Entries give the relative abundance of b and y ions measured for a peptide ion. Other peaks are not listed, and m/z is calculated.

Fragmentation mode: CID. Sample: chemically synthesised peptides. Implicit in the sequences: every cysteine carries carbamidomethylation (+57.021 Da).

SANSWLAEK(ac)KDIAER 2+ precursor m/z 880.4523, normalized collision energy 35
304.162 (2) = y2
360.151 (3) = b4
375.199 (11) = y3
451.259 (1) = y7 2+
488.283 (41) = y4
546.231 (4) = b5
551.299 (3) = y9 2+
579.301 (2) = b10 2+
603.310 (33) = y5
607.841 (9) = y10 2+
636.815 (1) = b11 2+
659.315 (4) = b6
693.357 (1) = b12 2+
700.880 (16) = y11 2+
728.875 (3) = b13 2+
730.352 (4) = b7
731.405 (31) = y6
744.396 (22) = y12 2+
793.396 (3) = b14 2+
801.418 (23) = y13 2+
836.936 (5) = y14 2+
859.394 (15) = b8
901.510 (56) = y7
1029.500 (6) = b9
1030.553 (57) = y8
1101.590 (100) = y9
1157.595 (3) = b10
1214.674 (70) = y10
1272.622 (43) = b11
1385.706 (12) = b12
1400.753 (12) = y11
1456.743 (4) = b13
1487.785 (3) = y12
1585.786 (10) = b14

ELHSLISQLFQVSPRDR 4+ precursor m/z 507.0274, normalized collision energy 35
175.119 (6) = y1
272.154 (2) = y4 2+
290.146 (1) = y2
315.670 (8) = y5 2+
335.514 (11) = y8 3+
347.200 (5) = b6 2+
365.204 (13) = y6 2+
373.209 (14) = y9 3+
390.716 (6) = b7 2+
415.895 (9) = y10 3+
429.233 (27) = y7 2+
444.905 (39) = y11 3+
446.247 (7) = y3
454.745 (20) = b8 2+
482.600 (6) = y12 3+
502.767 (13) = y8 2+
543.300 (1) = y4
559.309 (100) = y9 2+
580.309 (5) = b5
584.822 (4) = b10 2+
594.992 (2) = y15 3+
623.339 (29) = y10 2+
630.332 (4) = y5
632.687 (1) = y16 3+
648.851 (1) = b11 2+
666.855 (38) = y11 2+
693.393 (15) = b6
698.385 (2) = b12 2+
723.397 (2) = y12 2+
729.400 (3) = y6
780.425 (3) = b7
891.984 (6) = y15 2+
908.484 (9) = b8
1004.527 (1) = y8
1021.568 (2) = b9

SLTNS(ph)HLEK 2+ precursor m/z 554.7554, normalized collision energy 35
201.123 (14) = b2
276.155 (10) = y2
302.171 (8) = b3
389.239 (9) = y3
404.173 (1) = y6 2+
416.214 (4) = b4
417.181 (2) = b7 2+
454.697 (100) = y7 2+
481.703 (4) = b8 2+
511.239 (11) = y8 2+
526.298 (30) = y4
693.297 (8) = y5
720.271 (4) = b6
807.340 (17) = y6
833.355 (13) = b7
908.387 (43) = y7
962.398 (20) = b8

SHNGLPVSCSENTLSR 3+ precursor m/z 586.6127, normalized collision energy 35
175.119 (3) = y1
225.098 (6) = b2
262.151 (43) = y2
295.666 (3) = y5 2+
303.653 (15) = b6 2+
339.141 (17) = b3
353.188 (14) = b7 2+
360.188 (3) = y6 2+
375.235 (29) = y3
396.704 (26) = b8 2+
403.704 (14) = y7 2+
476.283 (57) = y4
483.719 (48) = y8 2+
509.247 (72) = b5
520.235 (34) = b10 2+
527.235 (100) = y9 2+
576.769 (14) = y10 2+
590.326 (3) = y5
606.299 (2) = b6
625.296 (82) = y11 2+
641.778 (38) = b12 2+
692.302 (34) = b13 2+
705.368 (72) = b7
719.368 (35) = y6
748.844 (65) = b14 2+
767.370 (5) = y14 2+
792.400 (62) = b8
806.400 (60) = y7
952.431 (14) = b9
966.431 (17) = y8
1039.463 (5) = b10
1053.463 (18) = y9
1168.505 (2) = b11

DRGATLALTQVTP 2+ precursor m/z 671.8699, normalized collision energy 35
217.118 (3) = y2
316.187 (1) = y3
329.157 (1) = b3
444.245 (2) = y4
501.242 (1) = b5
514.280 (1) = b10 2+
545.293 (4) = y5
563.814 (15) = b11 2+
614.326 (100) = b6
658.377 (2) = y6
685.363 (3) = b7
798.447 (6) = b8
899.495 (4) = b9
1027.553 (3) = b10
1126.621 (10) = b11
1227.669 (11) = b12

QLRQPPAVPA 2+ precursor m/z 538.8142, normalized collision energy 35
187.108 (49) = y2
286.176 (3) = y3
398.251 (2) = b3
445.764 (21) = b8 2+
454.266 (1) = y5
494.290 (18) = b9 2+
526.310 (4) = b4
551.319 (3) = y6
623.362 (1) = b5
791.452 (3) = b7
835.478 (1) = y8
890.521 (100) = b8

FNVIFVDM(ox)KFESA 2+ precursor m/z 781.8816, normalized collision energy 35
262.119 (6) = b2
306.130 (2) = y3
361.187 (10) = b3
474.271 (7) = b4
545.250 (1) = y9 2+
555.786 (3) = b9 2+
581.293 (2) = y5
601.792 (2) = y10 2+
621.340 (6) = b5
629.320 (12) = b10 2+
651.326 (4) = y11 2+
693.842 (100) = b11 2+
708.347 (2) = y12 2+
720.408 (17) = b6
728.328 (18) = y6
737.358 (48) = b12 2+
835.435 (3) = b7
843.355 (12) = y7
942.424 (9) = y8
982.470 (3) = b8
1089.492 (17) = y9
1110.565 (4) = b9
1202.576 (7) = y10
1257.634 (9) = b10
1301.645 (2) = y11
1386.676 (16) = b11

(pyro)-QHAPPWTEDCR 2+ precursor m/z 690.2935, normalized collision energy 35
249.098 (13) = b2
320.135 (20) = b3
335.150 (26) = y2
417.188 (7) = b4
450.177 (5) = y3
482.203 (4) = y7 2+
530.729 (100) = y8 2+
566.248 (9) = y9 2+
579.219 (6) = y4
680.267 (21) = y5
700.320 (3) = b6
801.368 (1) = b7
866.346 (4) = y6
930.410 (3) = b8
963.399 (18) = y7
1045.437 (17) = b9
1060.452 (48) = y8
1131.489 (7) = y9

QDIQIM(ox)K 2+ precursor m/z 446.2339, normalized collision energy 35
147.113 (15) = y1
244.093 (11) = b2
268.149 (2) = y4 2+
294.148 (76) = y2
324.691 (21) = y5 2+
357.177 (16) = b3
382.205 (1) = y6 2+
407.232 (100) = y3
485.235 (3) = b4
535.291 (86) = y4
598.320 (4) = b5
648.375 (30) = y5
745.355 (8) = b6
763.402 (6) = y6

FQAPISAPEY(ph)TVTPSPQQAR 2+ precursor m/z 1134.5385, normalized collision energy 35
557.308 (4) = b5
599.326 (8) = y5
644.340 (3) = b6
686.358 (2) = y6
715.377 (17) = b7
777.353 (3) = y13 2+
783.411 (100) = y7
812.430 (1) = b8
856.388 (2) = y15 2+
884.458 (48) = y8
941.473 (2) = b9
961.456 (56) = y17 2+
983.527 (7) = y9
996.975 (33) = y18 2+
1084.575 (8) = y10
1184.502 (4) = b10
1285.550 (3) = b11
1327.604 (6) = y11
1384.618 (19) = b12
1456.647 (1) = y12
1485.666 (32) = b13
1553.700 (73) = y13
1624.737 (13) = y14
1669.751 (3) = b15
1711.769 (14) = y15
1921.906 (2) = y17